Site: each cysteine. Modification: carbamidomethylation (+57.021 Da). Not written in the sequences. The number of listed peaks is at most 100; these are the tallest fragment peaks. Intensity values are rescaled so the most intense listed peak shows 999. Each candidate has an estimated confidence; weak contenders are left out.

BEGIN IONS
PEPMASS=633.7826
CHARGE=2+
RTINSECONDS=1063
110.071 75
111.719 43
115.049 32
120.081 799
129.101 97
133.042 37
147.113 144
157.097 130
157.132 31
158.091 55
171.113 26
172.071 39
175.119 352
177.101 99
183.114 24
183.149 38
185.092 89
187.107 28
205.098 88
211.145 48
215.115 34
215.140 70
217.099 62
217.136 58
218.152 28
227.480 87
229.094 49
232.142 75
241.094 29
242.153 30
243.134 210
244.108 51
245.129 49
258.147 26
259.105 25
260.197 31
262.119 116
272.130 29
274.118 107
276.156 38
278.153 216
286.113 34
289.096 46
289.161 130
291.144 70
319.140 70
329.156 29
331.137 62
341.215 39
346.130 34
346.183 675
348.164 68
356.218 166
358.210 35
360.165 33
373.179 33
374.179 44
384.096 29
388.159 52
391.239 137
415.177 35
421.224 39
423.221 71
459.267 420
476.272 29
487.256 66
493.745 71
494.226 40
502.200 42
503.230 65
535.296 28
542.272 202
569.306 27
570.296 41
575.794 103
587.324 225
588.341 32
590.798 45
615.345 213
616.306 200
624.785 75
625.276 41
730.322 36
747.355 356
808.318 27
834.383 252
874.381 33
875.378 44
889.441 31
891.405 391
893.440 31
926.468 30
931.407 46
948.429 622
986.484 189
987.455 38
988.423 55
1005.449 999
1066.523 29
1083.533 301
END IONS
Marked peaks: b2 115.049; imm F 120.081; imm C(cam) 133.042; y1-17 158.091; internal LG 171.113; internal GGG 172.071; y1 175.119; internal GF-28 177.101; internal GF 205.098; y2-17 215.115; y2 232.142; b3-18 244.108; internal GGGS 259.105; b3 262.119; internal CQ 289.096; y3 289.161; a4 291.144; b4 319.140; y4-17 329.156; y4 346.183; y7^2 374.179; b6-18 415.177; y5 459.267; y11-18^2 494.226; b7-18 502.200; y11^2 503.230; y6-17 570.296; y6 587.324; precursor-18^2 624.785; precursor-17^2 625.276; y7-17 730.322; y7 747.355; y8 834.383; y9-17 874.381; y9 891.405; y10-17 931.407; y10 948.429; y11-17 988.423; y11 1005.449
ID: GGFGGGSCQLGGGR (99%)
Modifications: only the fixed ones; Mass error: -5.1 ppm; Intensity explained: 60%; Backbone bonds with an ion: 12 of 13; Source protein: IF rod domain-containing protein (KRT13, A0A3Q1LJB2); Protein's organism: Bos taurus; Precursor neutral mass: 1265.551 Da; Peptide ends: one end was not made by the enzyme; Order taken from the database: none

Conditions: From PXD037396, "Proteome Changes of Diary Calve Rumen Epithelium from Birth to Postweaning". Source species: Bos taurus. Conditions of this sample: strain: Holstein; material: rumen epithelium. The peptides result from digestion with trypsin. Which instrument and fragmentation? Q Exactive HF and HCD.